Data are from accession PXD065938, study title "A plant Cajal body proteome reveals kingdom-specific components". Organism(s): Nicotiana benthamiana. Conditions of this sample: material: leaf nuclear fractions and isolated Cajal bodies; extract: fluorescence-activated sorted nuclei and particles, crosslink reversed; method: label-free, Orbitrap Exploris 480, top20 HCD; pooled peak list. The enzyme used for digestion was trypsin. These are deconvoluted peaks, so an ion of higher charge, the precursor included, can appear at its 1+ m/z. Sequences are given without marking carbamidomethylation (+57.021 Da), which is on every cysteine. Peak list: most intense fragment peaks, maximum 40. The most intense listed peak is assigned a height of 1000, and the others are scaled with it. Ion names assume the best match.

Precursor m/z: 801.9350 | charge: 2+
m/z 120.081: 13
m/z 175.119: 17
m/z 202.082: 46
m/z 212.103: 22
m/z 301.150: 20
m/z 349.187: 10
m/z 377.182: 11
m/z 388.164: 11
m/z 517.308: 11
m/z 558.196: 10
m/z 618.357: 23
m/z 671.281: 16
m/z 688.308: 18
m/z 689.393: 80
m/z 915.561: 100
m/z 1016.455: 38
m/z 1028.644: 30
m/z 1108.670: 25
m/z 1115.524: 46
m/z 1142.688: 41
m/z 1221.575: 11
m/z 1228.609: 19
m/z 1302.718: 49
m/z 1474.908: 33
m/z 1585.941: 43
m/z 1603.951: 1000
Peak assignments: 915.561 = y9, 689.393 = y7, 1302.718 = y12, 202.082 = b2, 1142.688 = y11, 1028.644 = y10, 618.357 = y6, 301.150 = b3, 688.308 = b6, 175.119 = y1, 671.281 = b6-NH3, 517.308 = y5, 388.164 = internal CNL, 558.196 = b5-NH3
Likeliest peptide: SNVCNLLIATSIAAR
Certainty: 99%
Competing matches: none in contention
Mods: only the fixed ones
Chemical formula: C67H119N21O22S
Explained intensity: 27%
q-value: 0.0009
Observed mass: 1601.855 Da